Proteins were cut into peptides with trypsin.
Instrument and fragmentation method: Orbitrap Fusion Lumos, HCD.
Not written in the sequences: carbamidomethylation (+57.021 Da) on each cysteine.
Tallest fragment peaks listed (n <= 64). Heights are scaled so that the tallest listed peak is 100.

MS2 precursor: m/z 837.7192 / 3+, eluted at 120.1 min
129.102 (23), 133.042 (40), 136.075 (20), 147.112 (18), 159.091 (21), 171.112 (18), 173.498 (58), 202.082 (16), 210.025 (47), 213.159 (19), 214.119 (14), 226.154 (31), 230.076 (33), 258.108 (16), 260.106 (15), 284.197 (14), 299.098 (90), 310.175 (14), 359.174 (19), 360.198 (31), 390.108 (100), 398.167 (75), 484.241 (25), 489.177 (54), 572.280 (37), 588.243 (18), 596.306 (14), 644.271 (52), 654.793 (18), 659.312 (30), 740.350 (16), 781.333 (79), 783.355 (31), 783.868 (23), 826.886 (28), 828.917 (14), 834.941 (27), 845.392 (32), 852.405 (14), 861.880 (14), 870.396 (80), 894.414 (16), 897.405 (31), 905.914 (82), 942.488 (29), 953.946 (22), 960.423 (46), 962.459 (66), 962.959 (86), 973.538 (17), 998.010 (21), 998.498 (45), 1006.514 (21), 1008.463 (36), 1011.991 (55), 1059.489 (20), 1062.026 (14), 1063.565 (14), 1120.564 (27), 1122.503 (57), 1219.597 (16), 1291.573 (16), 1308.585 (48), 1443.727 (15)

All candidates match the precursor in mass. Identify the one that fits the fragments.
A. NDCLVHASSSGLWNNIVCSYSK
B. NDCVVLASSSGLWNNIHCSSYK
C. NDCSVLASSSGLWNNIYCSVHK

NDCVVLASSSGLWNNIHCSSYK, listed as B.

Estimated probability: 99%
Peak labels: 129.102 -> y1-H2O; 133.042 -> immonium C(cam); 136.075 -> immonium Y; 147.112 -> y1; 159.091 -> immonium W; 171.112 -> int GL; 202.082 -> a2; 213.159 -> int VL; 230.076 -> b2; 260.106 -> int CV; 284.197 -> int VLA; 310.175 -> y2; 359.174 -> int CVV; 390.108 -> b3; 484.241 -> y4; 489.177 -> b4; 588.243 -> b5; 644.271 -> y5; 654.793 -> y10(2+); 781.333 -> y6; 783.355 -> y13(2+); 826.886 -> y14(2+); 861.880 -> y15-NH3(2+); 870.396 -> y15(2+); 894.414 -> y7; 897.405 -> y16-NH3(2+); 905.914 -> y16(2+); 953.946 -> y17-NH3(2+); 962.459 -> y17(2+); 962.959 -> y17(2+) isotope; 1008.463 -> y8; 1011.991 -> y18(2+); 1122.503 -> y9; 1291.573 -> y10-NH3; 1308.585 -> y10